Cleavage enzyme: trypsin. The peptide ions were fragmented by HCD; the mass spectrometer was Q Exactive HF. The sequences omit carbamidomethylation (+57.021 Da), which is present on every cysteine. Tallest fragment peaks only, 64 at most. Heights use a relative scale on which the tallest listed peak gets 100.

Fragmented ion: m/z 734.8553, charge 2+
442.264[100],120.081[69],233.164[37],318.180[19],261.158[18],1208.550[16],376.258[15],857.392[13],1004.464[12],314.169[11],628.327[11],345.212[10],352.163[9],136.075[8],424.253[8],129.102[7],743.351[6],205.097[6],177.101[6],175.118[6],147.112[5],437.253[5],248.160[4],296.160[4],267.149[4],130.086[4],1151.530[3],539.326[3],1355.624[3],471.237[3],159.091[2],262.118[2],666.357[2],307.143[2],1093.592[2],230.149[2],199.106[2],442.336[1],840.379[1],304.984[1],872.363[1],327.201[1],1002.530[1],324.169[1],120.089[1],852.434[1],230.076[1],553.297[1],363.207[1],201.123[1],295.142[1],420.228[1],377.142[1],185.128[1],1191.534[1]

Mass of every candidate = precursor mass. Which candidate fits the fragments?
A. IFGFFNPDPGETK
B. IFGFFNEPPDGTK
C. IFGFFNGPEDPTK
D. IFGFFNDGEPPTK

Best fit: D

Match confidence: 99%
Marked peaks:
  147.112 y1
  248.160 y2
  345.212 y3
  442.264 y4
  628.327 y6
  743.351 y7
  857.392 y8
  1004.464 y9
  1151.530 y10
  1208.550 y11
  1355.624 y12
  261.158 b2
  318.180 b3
  129.102 y1-18
  130.086 y1-17
  230.149 y2-18
  327.201 y3-18
  424.253 y4-18
  553.297 y5-18
  1191.534 y11-17
  233.164 a2
  177.101 FG-28 internal
  199.106 PT internal
  205.097 FG internal
  230.076 ND internal
  262.118 FN internal
  267.149 FF-28 internal
  295.142 FF internal
  296.160 PPT internal
  352.163 FGF internal
  377.142 FND internal
  120.081 immonium F